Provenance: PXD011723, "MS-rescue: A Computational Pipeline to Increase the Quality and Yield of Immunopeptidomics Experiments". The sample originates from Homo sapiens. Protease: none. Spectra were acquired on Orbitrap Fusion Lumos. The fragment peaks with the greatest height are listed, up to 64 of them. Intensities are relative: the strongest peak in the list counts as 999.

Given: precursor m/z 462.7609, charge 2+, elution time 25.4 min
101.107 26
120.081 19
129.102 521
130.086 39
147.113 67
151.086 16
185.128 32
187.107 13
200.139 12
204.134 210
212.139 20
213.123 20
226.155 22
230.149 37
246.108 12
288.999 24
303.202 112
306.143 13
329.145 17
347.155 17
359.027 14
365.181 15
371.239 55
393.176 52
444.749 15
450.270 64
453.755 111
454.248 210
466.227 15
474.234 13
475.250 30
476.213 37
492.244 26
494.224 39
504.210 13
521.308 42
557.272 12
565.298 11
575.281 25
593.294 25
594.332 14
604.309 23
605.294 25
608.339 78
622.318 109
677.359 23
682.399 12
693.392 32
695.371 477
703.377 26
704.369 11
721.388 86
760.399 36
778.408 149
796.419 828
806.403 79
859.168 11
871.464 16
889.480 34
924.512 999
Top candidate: KTSSAFVGK, probability 99%
Modifications: none
Monoisotopic mass: 923.5076 Da
Backbone bonds with an ion: 8 of 8
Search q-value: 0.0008
Measured neutral mass: 923.507 Da
Residues the ladder does not order: none
Peak annotations:
101.107 26 a1
120.081 19 imm(F)
129.102 521 y1-18
130.086 39 y1-17
147.113 67 y1
151.086 16 ?
185.128 32 ?
187.107 13 y2-17
200.139 12 ?
204.134 210 y2
212.139 20 b2-18
213.123 20 b2-17
226.155 22 ?
230.149 37 b2
246.108 12 internal SSA
288.999 24 ?
303.202 112 y3
306.143 13 internal SAF
329.145 17 ?
347.155 17 internal TSSA
359.027 14 ?
365.181 15 ?
371.239 55 ?
393.176 52 internal SSAF
444.749 15 ?
450.270 64 y4
453.755 111 p-18^2
454.248 210 p-17^2
466.227 15 ?
474.234 13 ?
475.250 30 b5
476.213 37 ?
492.244 26 ?
494.224 39 ?
504.210 13 ?
521.308 42 y5
557.272 12 ?
565.298 11 ?
575.281 25 ?
593.294 25 ?
594.332 14 ?
604.309 23 b6-18
605.294 25 b6-17
608.339 78 y6
622.318 109 b6
677.359 23 y7-18
682.399 12 ?
693.392 32 a7
695.371 477 y7
703.377 26 b7-18
704.369 11 ?
721.388 86 b7
760.399 36 b8-18
778.408 149 b8
796.419 828 y8
806.403 79 ?
859.168 11 ?
871.464 16 ?
889.480 34 ?
924.512 999 p